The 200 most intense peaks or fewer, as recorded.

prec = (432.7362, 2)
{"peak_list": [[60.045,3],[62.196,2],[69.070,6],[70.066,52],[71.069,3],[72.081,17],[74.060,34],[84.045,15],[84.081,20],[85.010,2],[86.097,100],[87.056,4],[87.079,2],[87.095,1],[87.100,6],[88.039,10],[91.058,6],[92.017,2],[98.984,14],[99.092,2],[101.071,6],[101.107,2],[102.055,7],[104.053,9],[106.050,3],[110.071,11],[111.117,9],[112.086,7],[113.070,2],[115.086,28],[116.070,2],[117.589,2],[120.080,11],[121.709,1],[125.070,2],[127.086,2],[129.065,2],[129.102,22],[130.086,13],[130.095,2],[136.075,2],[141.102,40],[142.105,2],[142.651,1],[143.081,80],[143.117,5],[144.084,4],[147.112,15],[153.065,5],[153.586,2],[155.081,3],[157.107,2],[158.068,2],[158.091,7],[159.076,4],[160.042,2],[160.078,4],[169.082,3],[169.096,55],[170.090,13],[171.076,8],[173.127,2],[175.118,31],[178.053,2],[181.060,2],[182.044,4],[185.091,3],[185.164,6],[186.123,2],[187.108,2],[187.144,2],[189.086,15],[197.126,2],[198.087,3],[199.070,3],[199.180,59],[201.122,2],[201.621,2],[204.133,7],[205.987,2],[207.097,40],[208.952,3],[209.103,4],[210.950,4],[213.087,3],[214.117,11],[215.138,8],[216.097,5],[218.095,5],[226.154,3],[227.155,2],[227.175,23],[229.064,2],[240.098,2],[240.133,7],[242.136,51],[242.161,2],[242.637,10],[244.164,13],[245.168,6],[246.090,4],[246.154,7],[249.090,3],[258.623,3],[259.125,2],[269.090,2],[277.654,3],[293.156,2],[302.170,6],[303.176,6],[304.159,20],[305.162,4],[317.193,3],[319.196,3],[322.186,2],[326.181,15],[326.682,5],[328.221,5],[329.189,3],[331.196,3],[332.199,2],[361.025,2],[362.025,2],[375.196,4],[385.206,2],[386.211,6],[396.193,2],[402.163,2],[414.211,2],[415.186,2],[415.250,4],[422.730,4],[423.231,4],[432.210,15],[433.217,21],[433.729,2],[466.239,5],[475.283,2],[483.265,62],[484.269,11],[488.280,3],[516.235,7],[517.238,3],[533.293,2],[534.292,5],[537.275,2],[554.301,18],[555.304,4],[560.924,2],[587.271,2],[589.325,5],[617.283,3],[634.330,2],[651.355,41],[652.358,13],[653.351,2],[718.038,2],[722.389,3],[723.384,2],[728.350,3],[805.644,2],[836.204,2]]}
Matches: {"AAAPAPGGPR": 0.99}
Mods: none
Chemical formula: C37H61N13O11
Theoretical neutral mass: 863.4613 Da
Precursor error: -4.0 ppm
Backbone bonds with an ion: 7 of 9
Species: Nitrospira moscoviensis
Cleavage: one end was not made by the enzyme
Order taken from the database: G8-P9
Peak annotations: 175.12 (y1), 329.19 (y3), 386.21 (y4), 483.27 (y5), 242.14 (y5++), 554.30 (y6), 277.65 (y6++), 651.36 (y7), 326.18 (y7++), 722.39 (y8), 143.08 (b2), 214.12 (b3), 157.11 (y1-H2O), 158.09 (y1-NH3), 466.24 (y5-NH3), 537.28 (y6-NH3), 634.33 (y7-NH3), 125.07 (b2-H2O), 293.16 (b4-H2O), 115.09 (a2), 186.12 (a3), 240.13 (AAP internal), 70.07 (imm P), 112.09 (imm R-NH3), 71.07 (imm P isotope), 144.08 (b2 isotope), 242.64 (y5++ isotope), 326.68 (y7++ isotope), 484.27 (y5 isotope), 555.30 (y6 isotope), 652.36 (y7 isotope)

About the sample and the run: Species sampled: Nitrospira moscoviensis. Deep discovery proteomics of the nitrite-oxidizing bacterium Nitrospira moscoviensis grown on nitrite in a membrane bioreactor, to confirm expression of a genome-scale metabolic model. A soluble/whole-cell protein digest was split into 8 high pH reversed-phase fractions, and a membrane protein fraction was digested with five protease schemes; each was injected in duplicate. Conditions of this sample: run type: fraction series; strain: M-1; genome: NZ_CP011801.1; material: cells; medium: NOB mineral salts medium with nitrite; setting: membrane bioreactor, steady state; extract: soluble protein fraction, high pH reversed-phase fractionated; fraction: high pH fraction 1. The sample was digested using trypsin. The instrument was Q Exactive.